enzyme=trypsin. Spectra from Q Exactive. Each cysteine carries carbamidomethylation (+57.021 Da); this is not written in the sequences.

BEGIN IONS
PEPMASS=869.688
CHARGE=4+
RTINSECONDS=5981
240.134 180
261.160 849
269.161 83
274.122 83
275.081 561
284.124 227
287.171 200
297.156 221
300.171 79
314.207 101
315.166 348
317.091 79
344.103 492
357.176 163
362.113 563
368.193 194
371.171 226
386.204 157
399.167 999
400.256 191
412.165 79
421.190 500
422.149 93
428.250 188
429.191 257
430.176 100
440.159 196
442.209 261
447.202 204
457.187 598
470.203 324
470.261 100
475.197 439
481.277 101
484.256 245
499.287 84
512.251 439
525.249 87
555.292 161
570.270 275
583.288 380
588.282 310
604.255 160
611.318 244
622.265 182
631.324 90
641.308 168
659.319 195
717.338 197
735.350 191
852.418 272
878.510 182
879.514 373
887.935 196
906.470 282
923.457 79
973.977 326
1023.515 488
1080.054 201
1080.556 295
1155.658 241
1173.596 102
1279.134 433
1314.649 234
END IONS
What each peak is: 399.167: internal PDW; 261.160: b2; 362.113: internal CGGS; 275.081: internal CGG; 421.190: b3; 1023.515: y19 2+; 512.251: internal PDWI; 1279.134: y23 2+; 315.166: internal GGSL; 973.977: y18 2+; 470.203: internal APDW; 1080.556: y20 2+ 13C; 906.470: y8; 852.418: y15 2+; 611.318: internal PDWIV; 1314.649: y24 2+; 284.124: internal APD; 1080.054: y20 2+; 717.338: b7-H2O; 887.935: y16 2+; 735.350: b7; 622.265: b6; 604.255: b6-H2O; 314.207: internal SLI; 923.457: y17 2+
Ranking:
- FICGGSLIAPDWIVTAAHCVASSRPPSSYSIR | 0.90
Molecular formula: C154H239N43O45S2
Observed mass: 3474.723 Da